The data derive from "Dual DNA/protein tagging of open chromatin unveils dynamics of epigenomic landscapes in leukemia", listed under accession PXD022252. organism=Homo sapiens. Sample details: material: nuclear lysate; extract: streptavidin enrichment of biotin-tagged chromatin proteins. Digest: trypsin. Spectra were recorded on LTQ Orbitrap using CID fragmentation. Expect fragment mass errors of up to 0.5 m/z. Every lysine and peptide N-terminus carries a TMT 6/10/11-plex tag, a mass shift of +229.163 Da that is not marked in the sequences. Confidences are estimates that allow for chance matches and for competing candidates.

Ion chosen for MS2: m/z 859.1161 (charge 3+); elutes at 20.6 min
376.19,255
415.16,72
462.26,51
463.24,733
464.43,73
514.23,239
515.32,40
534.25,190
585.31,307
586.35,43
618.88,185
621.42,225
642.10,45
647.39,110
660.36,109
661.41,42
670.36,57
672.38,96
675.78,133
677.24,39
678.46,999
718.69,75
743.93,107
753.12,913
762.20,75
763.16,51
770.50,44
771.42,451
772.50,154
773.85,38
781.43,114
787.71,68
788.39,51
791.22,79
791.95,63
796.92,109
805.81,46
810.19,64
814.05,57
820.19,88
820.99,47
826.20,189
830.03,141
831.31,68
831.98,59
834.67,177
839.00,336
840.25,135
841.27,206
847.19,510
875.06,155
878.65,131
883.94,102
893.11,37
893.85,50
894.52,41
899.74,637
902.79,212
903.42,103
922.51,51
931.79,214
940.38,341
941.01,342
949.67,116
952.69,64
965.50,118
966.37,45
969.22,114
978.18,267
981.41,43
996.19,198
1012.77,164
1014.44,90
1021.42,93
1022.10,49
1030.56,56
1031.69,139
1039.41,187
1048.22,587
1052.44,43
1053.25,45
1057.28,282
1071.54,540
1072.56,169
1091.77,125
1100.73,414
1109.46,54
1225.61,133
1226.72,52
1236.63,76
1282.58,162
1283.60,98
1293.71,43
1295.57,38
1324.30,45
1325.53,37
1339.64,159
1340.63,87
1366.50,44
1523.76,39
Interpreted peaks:
- y_1, 376.19
- b_2, 415.16
- y_2, 463.24
- y_2 isotope, 464.43
- b_3, 514.23
- b_3 isotope, 515.32
- y_3, 534.25
- b_4, 585.31
- b_4 isotope, 586.35
- y_11²⁺, 618.88
- y_4, 621.42
- y_12²⁺, 647.39
- y_5-H2O, 660.36
- y_5-H2O isotope, 661.41
- b_13²⁺, 670.36
- b_5, 672.38
- y_13²⁺, 675.78
- y_5, 678.46
- y_15-H2O²⁺, 743.93
- y_15²⁺, 753.12
- b_6, 771.42
- b_6 isotope, 772.50
- y_16²⁺, 781.43
- b_16-H2O²⁺, 796.92
- y_17-H2O²⁺, 830.03
- y_17²⁺, 839.00
- y_7, 878.65
- b_18-H2O²⁺, 883.94
- b_18²⁺, 893.11
- y_18²⁺, 902.79
- b_19-H2O²⁺, 940.38
- b_19²⁺, 949.67
- y_19²⁺, 952.69
- y_8, 965.50
- y_8 isotope, 966.37
- b_20-H2O²⁺, 969.22
- b_20²⁺, 978.18
- y_20²⁺, 996.19
- b_8, 1014.44
- b_21²⁺, 1021.42
- y_21²⁺, 1031.69
- b_22-H2O²⁺, 1048.22
- y_9, 1052.44
- b_22²⁺, 1057.28
- b_9, 1071.54
- b_9 isotope, 1072.56
- b_23-H2O²⁺, 1091.77
- b_23²⁺, 1100.73
- b_11, 1225.61
- b_11 isotope, 1226.72
- y_11, 1236.63
- b_12, 1282.58
- b_12 isotope, 1283.60
- y_12, 1293.71
- b_13, 1339.64
- b_13 isotope, 1340.63
- b_15, 1523.76
Best match: NAVASVQN(+0.98)GPGGGPSSSSIGSASK (0.98)
Mods: deamidation on N8 | Elemental formula: C101[13C]8H181N29[15N]2O40 | Mass error: -1.0 ppm | Matched intensity: 71% | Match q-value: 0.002 | Source protein: THO complex subunit 2 (THOC2, Q8NI27) | Location: 1195-1218 | Observed mass: 2574.326 Da | Order taken from the database: N1-A2, P10-G11, P14-S15